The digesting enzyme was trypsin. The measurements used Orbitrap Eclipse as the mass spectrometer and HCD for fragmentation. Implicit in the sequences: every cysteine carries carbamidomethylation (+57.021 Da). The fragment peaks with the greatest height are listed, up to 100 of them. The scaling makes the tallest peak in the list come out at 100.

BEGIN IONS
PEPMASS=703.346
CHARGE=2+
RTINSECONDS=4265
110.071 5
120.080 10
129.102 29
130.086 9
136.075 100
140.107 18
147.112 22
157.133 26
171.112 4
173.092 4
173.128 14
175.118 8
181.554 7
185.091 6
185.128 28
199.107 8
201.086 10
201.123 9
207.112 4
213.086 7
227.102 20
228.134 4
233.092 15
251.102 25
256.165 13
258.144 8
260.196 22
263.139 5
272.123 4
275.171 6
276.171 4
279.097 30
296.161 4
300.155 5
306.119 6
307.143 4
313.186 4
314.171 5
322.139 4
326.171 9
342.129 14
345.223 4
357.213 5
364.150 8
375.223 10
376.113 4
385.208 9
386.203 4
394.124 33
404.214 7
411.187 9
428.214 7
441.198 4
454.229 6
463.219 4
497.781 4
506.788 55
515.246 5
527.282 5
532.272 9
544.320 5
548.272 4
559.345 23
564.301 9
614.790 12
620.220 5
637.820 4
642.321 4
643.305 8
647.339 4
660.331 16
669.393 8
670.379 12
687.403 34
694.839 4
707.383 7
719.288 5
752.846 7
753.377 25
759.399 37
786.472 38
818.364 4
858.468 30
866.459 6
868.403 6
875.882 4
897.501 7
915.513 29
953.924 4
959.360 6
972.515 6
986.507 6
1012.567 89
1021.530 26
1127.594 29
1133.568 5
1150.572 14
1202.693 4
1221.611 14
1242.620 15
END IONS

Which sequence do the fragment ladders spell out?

Precursor neutral mass is 1404.677 Da (m/z 703.346, charge state 2+).

y ions: C-terminus first, starting mass water plus a proton (19.018):
y1 147.112: +128.094 = K
y2 260.196: +113.084 = L/I
y3 375.223: +115.027 = D
y? 559.345: +184.122 = a gap that fits A + L/I (order open)
y? 687.403: +128.058 = Q
y? 786.472: +99.069 = V
y? 915.513: +129.041 = E
y? 1012.567: +97.054 = P
y? 1127.594: +115.027 = D
y? 1242.620: +115.026 = D
Delta mass, final y ion to intact peptide (MH+): 163.06 = Y

Starting from a proton (1.007), the b series reads from the N-terminus:
b2 279.097: +278.090 = a gap that fits D + Y, or F + M, or M + M(+15.99) (order open)
b3 394.124: +115.027 = D
b5 620.220: +226.096 = a gap that fits E + P (order open)
b6 719.288: +99.068 = V

Reading, N- to C-terminus: YDDPEVQ[184.122]DLK (unresolved stretches are given as masses). I and L are not distinguished.

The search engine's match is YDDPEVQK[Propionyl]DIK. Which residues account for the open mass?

K[Propionyl] accounts for the 184.122 gap (calc. 184.121).
The peptide's calculated mass is 1404.677 Da.

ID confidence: 90%
What each peak is:
y1-H2O: 129.102
y1-NH3: 130.086
immonium Y: 136.075
y1: 147.112
internal-DP-CO: 185.091
internal-PE-CO: 199.107
internal-DP: 213.086
internal-PE: 227.102
internal-VQ: 228.134
a2: 251.102
y2: 260.196
b2: 279.097
internal-K[Propionyl]D: 300.155
internal-QK[Propionyl]: 313.186
internal-PEV: 326.171
internal-DPE: 342.129
y3-H2O: 357.213
y3: 375.223
b3-H2O: 376.113
b3: 394.124
internal-QK[Propionyl]D: 428.214
internal-DPEV: 441.198
internal-PEVQ: 454.229
y8-H2O++: 497.781
y8++: 506.788
internal-VQK[Propionyl]D: 527.282
y4: 559.345
y9++: 564.301
b5: 620.220
y5-H2O: 669.393
y5-NH3: 670.379
y5: 687.403
parent-NH3++: 694.839
b6: 719.288
internal-PEVQK[Propionyl]D: 753.377
y6: 786.472
y7-H2O: 897.501
y7: 915.513
y8: 1012.567
y9: 1127.594
y10: 1242.620